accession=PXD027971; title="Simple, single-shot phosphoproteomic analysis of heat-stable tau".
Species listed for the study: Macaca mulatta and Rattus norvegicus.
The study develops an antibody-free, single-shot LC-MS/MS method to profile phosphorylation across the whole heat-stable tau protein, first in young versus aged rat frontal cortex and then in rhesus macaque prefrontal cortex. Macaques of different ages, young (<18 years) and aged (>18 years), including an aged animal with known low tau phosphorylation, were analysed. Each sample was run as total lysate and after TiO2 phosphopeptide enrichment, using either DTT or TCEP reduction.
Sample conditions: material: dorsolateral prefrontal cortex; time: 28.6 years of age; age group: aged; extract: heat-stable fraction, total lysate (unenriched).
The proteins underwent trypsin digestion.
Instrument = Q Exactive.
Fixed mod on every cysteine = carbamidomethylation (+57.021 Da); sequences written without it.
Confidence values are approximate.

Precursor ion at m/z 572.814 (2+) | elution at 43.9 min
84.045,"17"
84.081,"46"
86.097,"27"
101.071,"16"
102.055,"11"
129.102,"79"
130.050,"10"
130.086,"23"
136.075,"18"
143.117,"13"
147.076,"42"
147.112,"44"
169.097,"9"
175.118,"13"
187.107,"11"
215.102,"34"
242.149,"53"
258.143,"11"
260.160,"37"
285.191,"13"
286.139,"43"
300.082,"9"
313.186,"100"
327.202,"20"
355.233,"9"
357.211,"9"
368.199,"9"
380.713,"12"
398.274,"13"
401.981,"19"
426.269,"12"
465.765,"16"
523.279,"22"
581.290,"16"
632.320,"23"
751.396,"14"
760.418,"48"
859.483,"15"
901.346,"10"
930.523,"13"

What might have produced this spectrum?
{"VDAVKEENLK": 0.99}

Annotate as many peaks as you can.
y1 = 147.112; y5 = 632.320; y6 = 760.418; y6^2 = 380.713; y7 = 859.483; y8 = 930.523; y8^2 = 465.765; y9^2 = 523.279; b2 = 215.102; b3 = 286.139; y1-H2O = 129.102; y1-NH3 = 130.086; y3-NH3 = 357.211; a2 = 187.107; a3 = 258.143; Imm-E-H2O = 84.045; Imm-K-NH3 = 84.081; Imm-L/I = 86.097; Imm-E = 102.055

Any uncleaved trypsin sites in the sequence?
After K5; 1 in total.

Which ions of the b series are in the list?
b2 and b3.

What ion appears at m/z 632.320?
That peak, m/z 632.320, is y5: the last 5 residues (EENLK), charge 1+.

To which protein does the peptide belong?
Short coiled-coil protein (Scoc, Q5RJZ6, Rattus norvegicus), residues 81 to 90; it is shared, with other genes numbering 2.